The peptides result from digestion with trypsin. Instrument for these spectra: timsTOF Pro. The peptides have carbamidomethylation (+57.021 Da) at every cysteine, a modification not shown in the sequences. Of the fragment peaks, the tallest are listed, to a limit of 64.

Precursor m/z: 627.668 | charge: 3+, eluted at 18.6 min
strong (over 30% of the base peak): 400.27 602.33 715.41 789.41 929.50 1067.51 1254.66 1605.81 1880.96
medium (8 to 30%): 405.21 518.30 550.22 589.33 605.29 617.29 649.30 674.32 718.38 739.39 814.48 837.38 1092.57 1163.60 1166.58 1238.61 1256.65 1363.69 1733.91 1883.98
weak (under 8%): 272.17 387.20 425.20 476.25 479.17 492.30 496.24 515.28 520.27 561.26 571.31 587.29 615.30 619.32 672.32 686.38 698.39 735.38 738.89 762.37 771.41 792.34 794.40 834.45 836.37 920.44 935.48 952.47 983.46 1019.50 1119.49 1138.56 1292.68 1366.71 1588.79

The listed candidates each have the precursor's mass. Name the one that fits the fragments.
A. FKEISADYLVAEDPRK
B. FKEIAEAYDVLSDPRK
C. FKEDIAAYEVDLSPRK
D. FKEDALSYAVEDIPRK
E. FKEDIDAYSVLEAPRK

B, that is, FKEIAEAYDVLSDPRK. A count of matched b and y ions gives 10 for A, 19 for B, 9 for C, 5 for D and 5 for E.

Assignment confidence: firm
Peak assignments:
400.27: y3
715.41: y6
602.33: y5
929.50: y8
1067.51: b9
1880.96: p
1605.81: y14
789.41: b7
814.48: y7
1363.69: y12
1163.60: y10
718.38: b6
1092.57: y9
405.21: b3
1733.91: y15
518.30: b4
1166.58: b10
589.33: b5
698.39: y6-NH3
738.89: y13^2
771.41: b7-H2O
1588.79: y14-NH3
479.17: internal-EAYD
387.20: b3-H2O
952.47: b8
794.40: y14-H2O^2